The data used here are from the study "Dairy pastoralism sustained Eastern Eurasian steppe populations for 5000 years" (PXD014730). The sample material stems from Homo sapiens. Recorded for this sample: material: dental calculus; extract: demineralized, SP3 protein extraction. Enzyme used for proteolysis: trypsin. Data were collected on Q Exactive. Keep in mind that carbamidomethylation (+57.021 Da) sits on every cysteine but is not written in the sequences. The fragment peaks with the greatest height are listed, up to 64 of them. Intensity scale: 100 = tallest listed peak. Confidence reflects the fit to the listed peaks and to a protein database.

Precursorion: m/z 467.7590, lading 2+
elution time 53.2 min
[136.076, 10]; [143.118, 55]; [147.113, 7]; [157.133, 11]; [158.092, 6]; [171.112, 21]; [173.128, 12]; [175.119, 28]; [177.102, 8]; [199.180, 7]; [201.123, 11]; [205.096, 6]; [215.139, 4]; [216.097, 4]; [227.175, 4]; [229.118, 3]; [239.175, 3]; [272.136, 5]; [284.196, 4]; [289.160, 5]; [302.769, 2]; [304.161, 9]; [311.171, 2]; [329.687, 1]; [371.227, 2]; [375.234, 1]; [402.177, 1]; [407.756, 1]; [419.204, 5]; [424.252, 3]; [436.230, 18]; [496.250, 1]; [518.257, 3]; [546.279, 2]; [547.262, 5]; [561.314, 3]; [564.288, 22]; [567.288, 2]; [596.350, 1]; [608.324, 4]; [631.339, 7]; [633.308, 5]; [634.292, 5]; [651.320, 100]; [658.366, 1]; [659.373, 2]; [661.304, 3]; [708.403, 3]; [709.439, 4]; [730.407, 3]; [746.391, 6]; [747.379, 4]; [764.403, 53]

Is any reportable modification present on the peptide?
Yes. Present: oxidation on M5.

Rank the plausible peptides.
GILSM(ox)IER
Match probability: 0.90

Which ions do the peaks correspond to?
- y1 +R, 175.119
- y2 +E, 304.161
- y4 +M(ox)I, 564.288
- y5 +S, 651.320
- y6 +L, 764.403
- b2 +GI, 171.112
- b3 +L, 284.196
- b4 +S, 371.227
- b5 +M(ox), 518.257
- b6 +I, 631.339
- y1-NH3, 158.092
- y4-H2O, 546.279
- y4-NH3, 547.262
- y5-H2O, 633.308
- y5-NH3, 634.292
- y6-H2O, 746.391
- y6-NH3, 747.379
- a2, 143.118
- int(LS-CO), 173.128
- int(IL-CO), 199.180
- int(LS), 201.123
- int(IL), 227.175

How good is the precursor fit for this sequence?
Theory gives m/z 467.7550; the error is then +8.7 ppm.